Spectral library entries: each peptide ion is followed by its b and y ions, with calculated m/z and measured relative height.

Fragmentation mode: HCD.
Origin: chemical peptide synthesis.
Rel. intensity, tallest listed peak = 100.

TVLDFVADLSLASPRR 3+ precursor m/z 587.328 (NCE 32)
175.119 [4] [y_1+]
201.123 [33] [b_2+]
314.207 [2] [b_3+]
428.273 [1] [y_3+]
429.234 [3] [b_4+]
450.275 [13] [y_8++]
507.788 [3] [y_9++]
543.307 [15] [y_10++]
576.303 [1] [b_5+]
592.841 [17] [y_11++]
666.375 [33] [y_12++]
723.889 [40] [y_13++]
780.431 [100] [y_14++]
786.458 [1] [y_7+]
829.965 [1] [y_15++]

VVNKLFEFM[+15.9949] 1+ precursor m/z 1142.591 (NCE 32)
166.053 [7] [y_1+]
199.144 [23] [b_2+]
313.122 [19] [y_2+]
313.187 [33] [b_3+]
441.282 [44] [b_4+]
554.366 [100] [b_5+]
589.233 [8] [y_4+]
701.434 [54] [b_6+]
702.317 [5] [y_5+]
830.477 [40] [b_7+]
944.455 [11] [y_7+]
977.545 [23] [b_8+]

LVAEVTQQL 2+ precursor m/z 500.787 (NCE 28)
132.102 [95] [y_1+]
213.160 [100] [b_2+]
260.160 [62] [y_2+]
284.197 [26] [b_3+]
388.219 [20] [y_3+]
413.239 [91] [b_4+]
489.267 [18] [y_4+]
512.308 [51] [b_5+]
588.335 [6] [y_5+]
613.356 [24] [b_6+]
741.414 [19] [b_7+]
788.415 [8] [y_7+]
869.473 [15] [b_8+]

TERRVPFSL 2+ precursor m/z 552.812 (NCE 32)
132.102 [19] [y_1+]
219.134 [40] [y_2+]
231.098 [5] [b_2+]
272.154 [12] [b_4++]
321.688 [4] [b_5++]
366.202 [3] [y_3+]
370.214 [3] [b_6++]
387.199 [5] [b_3+]
437.767 [100] [y_7++]
443.748 [12] [b_7++]
463.255 [27] [y_4+]
487.264 [21] [b_8++]
502.288 [7] [y_8++]
543.300 [8] [b_4+]
562.324 [7] [y_5+]
642.368 [5] [b_5+]
718.425 [8] [y_6+]
874.526 [3] [y_7+]

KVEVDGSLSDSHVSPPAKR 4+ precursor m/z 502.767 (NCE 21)
175.119 [1] [y_1+]
228.171 [2] [b_2+]
284.682 [5] [y_5++]
286.158 [2] [b_5++]
297.843 [1] [y_8+++]
303.214 [1] [y_2+]
314.669 [1] [b_6++]
326.854 [5] [y_9+++]
328.198 [1] [y_6++]
357.213 [2] [b_3+]
358.185 [3] [b_7++]
365.196 [1] [y_10+++]
374.251 [1] [y_3+]
377.732 [1] [y_7++]
394.207 [11] [y_11+++]
414.727 [1] [b_8++]
431.902 [14] [y_12+++]
446.262 [3] [y_8++]
456.282 [4] [b_4+]
458.243 [4] [b_9++]
460.913 [5] [y_13+++]
471.304 [4] [y_4+]
479.920 [9] [y_14+++]
480.904 [1] [b_14+++]
489.778 [9] [y_9++]
515.756 [1] [b_10++]
518.262 [4] [y_15+++]
547.291 [19] [y_10++]
551.285 [2] [y_16+++]
568.357 [3] [y_5+]
571.309 [4] [b_5+]
590.807 [100] [y_11++]
594.299 [3] [y_17+++]
627.322 [9] [y_18+++]
627.802 [2] [b_12++]
628.330 [10] [b_6+]
647.349 [24] [y_12++]
655.389 [4] [y_6+]
677.336 [2] [b_13++]
690.865 [4] [y_13++]
715.362 [27] [b_7+]
719.376 [5] [y_14++]
720.852 [6] [b_14++]
776.889 [6] [y_15++]
826.424 [4] [y_16++]
828.446 [5] [b_8+]
1030.505 [2] [b_10+]

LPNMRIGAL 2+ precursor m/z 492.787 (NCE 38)
132.102 [17] [y_1+]
203.139 [4] [y_2+]
211.144 [4] [b_2+]
260.160 [1] [y_3+]
306.668 [1] [b_5++]
373.245 [1] [y_4+]
436.245 [15] [y_8++]
529.346 [8] [y_5+]
612.329 [3] [b_5+]
660.386 [30] [y_6+]
774.429 [100] [y_7+]
853.471 [2] [b_8+]
871.482 [45] [y_8+]

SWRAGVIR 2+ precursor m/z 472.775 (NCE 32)
175.119 [100] [y_1+]
274.119 [37] [b_2+]
288.203 [8] [y_2+]
329.177 [2] [b_6++]
336.219 [13] [y_6++]
385.719 [1] [b_7++]
387.271 [3] [y_3+]
429.259 [10] [y_7++]
430.220 [16] [b_3+]
444.293 [32] [y_4+]
501.257 [2] [b_4+]
515.330 [91] [y_5+]
558.278 [10] [b_5+]
657.347 [85] [b_6+]
671.431 [1] [y_6+]
770.431 [50] [b_7+]

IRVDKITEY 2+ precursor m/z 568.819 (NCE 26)
182.081 [12] [y_1+]
270.192 [6] [b_2+]
311.124 [10] [y_2+]
363.237 [2] [b_6++]
412.171 [17] [y_3+]
413.761 [13] [b_7++]
478.282 [100] [b_8++]
484.288 [14] [b_4+]
525.255 [4] [y_4+]
612.383 [18] [b_5+]
653.350 [3] [y_5+]
725.467 [53] [b_6+]
826.515 [28] [b_7+]
867.446 [5] [y_7+]
955.557 [6] [b_8+]

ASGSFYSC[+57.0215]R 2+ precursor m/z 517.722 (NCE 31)
159.076 [24] [b_2+]
175.119 [9] [y_1+]
216.098 [2] [b_3+]
293.126 [2] [y_4++]
303.130 [3] [b_4+]
335.150 [8] [y_2+]
366.660 [5] [y_5++]
410.176 [1] [y_6++]
422.182 [49] [y_3+]
585.245 [100] [y_4+]
732.313 [68] [y_5+]
819.345 [24] [y_6+]
876.367 [72] [y_7+]
963.399 [14] [y_8+]

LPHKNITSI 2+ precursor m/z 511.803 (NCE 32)
110.071 [8] [imm(H)]
132.102 [22] [y_1+]
211.144 [15] [b_2+]
219.134 [63] [y_2+]
295.674 [2] [b_5++]
320.182 [8] [y_3+]
348.203 [9] [b_3+]
352.216 [3] [b_6++]
402.740 [8] [b_7++]
406.735 [68] [y_7++]
446.256 [18] [b_8++]
455.261 [100] [y_8++]
476.298 [2] [b_4+]
547.309 [1] [y_5+]
590.341 [15] [b_5+]
675.404 [19] [y_6+]
703.425 [12] [b_6+]
804.473 [12] [b_7+]
812.462 [37] [y_7+]
891.505 [9] [b_8+]
909.515 [16] [y_8+]

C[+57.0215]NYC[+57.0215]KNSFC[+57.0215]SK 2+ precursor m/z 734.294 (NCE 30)
147.113 [15] [y_1+]
234.145 [17] [y_2+]
275.081 [100] [b_2+]
394.175 [90] [y_3+]
438.144 [58] [b_3+]
541.244 [19] [y_4+]
628.276 [51] [y_5+]
726.270 [72] [b_5+]
742.319 [59] [y_6+]
870.414 [29] [y_7+]
1030.444 [81] [y_8+]
1193.508 [53] [y_9+]

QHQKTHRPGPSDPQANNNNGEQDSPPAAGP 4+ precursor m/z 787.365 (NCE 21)
116.071 [71] [y_1+]
173.092 [100] [y_2+]
244.129 [29] [y_3+]
509.272 [21] [y_6+]
631.974 [9] [b_17+++]
685.340 [20] [b_12++]
708.002 [13] [b_19+++]
770.024 [27] [b_21+++]
812.710 [9] [b_22+++]
880.063 [21] [b_24+++]
968.432 [43] [y_10+]
968.444 [43] [b_27+++]
992.123 [72] [b_28+++]
1011.130 [62] [b_29+++]
1154.532 [9] [b_21++]
1319.590 [12] [b_24++]

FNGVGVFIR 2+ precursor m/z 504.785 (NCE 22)
175.119 [4] [y_1+]
262.119 [32] [b_2+]
288.203 [3] [y_2+]
319.140 [18] [b_3+]
345.719 [1] [y_6++]
418.208 [13] [b_4+]
431.251 [2] [y_8++]
435.271 [17] [y_3+]
475.230 [1] [b_5+]
534.340 [8] [y_4+]
574.298 [1] [b_6+]
591.361 [100] [y_5+]
690.430 [10] [y_6+]
747.451 [63] [y_7+]
861.494 [10] [y_8+]